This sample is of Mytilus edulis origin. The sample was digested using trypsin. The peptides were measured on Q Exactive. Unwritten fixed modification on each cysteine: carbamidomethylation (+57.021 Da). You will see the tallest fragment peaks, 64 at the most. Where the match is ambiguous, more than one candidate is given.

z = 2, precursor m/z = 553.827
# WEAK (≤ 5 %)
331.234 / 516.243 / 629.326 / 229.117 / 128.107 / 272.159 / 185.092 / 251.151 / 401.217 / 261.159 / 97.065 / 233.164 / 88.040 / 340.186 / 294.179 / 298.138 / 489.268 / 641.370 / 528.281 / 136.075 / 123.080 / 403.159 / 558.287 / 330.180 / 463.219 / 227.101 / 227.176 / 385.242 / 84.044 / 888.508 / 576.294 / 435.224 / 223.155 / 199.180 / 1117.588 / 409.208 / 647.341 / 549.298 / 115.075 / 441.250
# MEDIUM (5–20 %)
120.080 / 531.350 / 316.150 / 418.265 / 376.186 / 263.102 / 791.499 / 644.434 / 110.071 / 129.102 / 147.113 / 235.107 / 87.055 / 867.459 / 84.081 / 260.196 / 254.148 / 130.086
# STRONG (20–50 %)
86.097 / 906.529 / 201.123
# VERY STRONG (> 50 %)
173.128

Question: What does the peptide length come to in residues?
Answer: 10 residues long.

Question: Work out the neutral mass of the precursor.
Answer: Result 1105.639 Da; calc: (m/z − 1.00728) × 2.

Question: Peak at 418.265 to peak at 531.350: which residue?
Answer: The peaks are 113.085 apart, matching leucine or isoleucine (L/I) with residue mass 113.084.

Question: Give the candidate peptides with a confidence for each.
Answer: SLDFILSALK (prob. 99%)

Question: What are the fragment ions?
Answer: 173.128 -> a2; 86.097 -> imm(L/I); 906.529 -> y8; 201.123 -> b2; 120.080 -> imm(F); 531.350 -> y5; 316.150 -> b3; 418.265 -> y4; 376.186 -> int(LDF); 263.102 -> int(DF); 791.499 -> y7; 644.434 -> y6; 129.102 -> y1-H2O; 147.113 -> y1; 235.107 -> int(DF-CO); 84.081 -> imm(K-NH3); 260.196 -> y2; 254.148 -> int(LSA-H2O); 130.086 -> y1-NH3; 331.234 -> y3; 229.117 -> int(LD); 272.159 -> int(LSA); 261.159 -> int(FI); 233.164 -> int(FI-CO); 88.040 -> imm(D); 298.138 -> b3-H2O; 489.268 -> int(LDFI); 558.287 -> b5-H2O; 463.219 -> b4; 227.176 -> int(IL); 385.242 -> int(ILSA); 888.508 -> y8-H2O; 435.224 -> a4; 199.180 -> int(IL-CO)

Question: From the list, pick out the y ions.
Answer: y1, y2, y3, y4, y5, y6, y7 and y8.